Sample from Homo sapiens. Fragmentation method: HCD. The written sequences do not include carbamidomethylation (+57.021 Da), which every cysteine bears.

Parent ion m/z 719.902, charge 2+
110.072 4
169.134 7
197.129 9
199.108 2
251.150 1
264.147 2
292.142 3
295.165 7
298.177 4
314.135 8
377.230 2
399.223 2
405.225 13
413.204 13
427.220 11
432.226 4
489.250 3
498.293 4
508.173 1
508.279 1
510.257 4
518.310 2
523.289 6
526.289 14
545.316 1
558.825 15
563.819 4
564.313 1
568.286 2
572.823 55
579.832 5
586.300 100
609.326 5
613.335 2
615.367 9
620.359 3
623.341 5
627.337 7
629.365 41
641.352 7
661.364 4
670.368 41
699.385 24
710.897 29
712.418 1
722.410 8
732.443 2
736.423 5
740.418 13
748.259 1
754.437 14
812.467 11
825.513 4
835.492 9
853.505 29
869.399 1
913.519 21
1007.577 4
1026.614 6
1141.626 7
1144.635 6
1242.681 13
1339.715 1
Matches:
  VPTDLTLLPGHLY	99%
Explained intensity: 86%
Protein's organism: Homo sapiens
Measured neutral mass: 1437.789 Da
Peaks accounted for:
110.072 imm. H
169.134 a(2)
197.129 b(2)
199.108 int. PT
251.150 int. HL
292.142 int. PGH
295.165 y(2)
298.177 b(3)
314.135 int. PTD
405.225 int. LPGH
413.204 b(4)
427.220 int. PTDL
432.226 y(3)
489.250 y(4)
498.293 a(5)
508.279 b(5)-H2O
526.289 b(5)
563.819 b(11)-H2O++
572.823 b(11)++
586.300 y(5)
609.326 b(6)-H2O
620.359 b(12)-H2O++
627.337 b(6)
629.365 b(12)++
641.352 int. PTDLTL
661.364 y(12)-H2O++
670.368 y(12)++
699.385 y(6)
710.897 p-H2O++
722.410 b(7)-H2O
740.418 b(7)
812.467 y(7)
825.513 a(8)
835.492 b(8)-H2O
853.505 b(8)
913.519 y(8)
1007.577 b(10)
1141.626 y(10)
1144.635 b(11)
1242.681 y(11)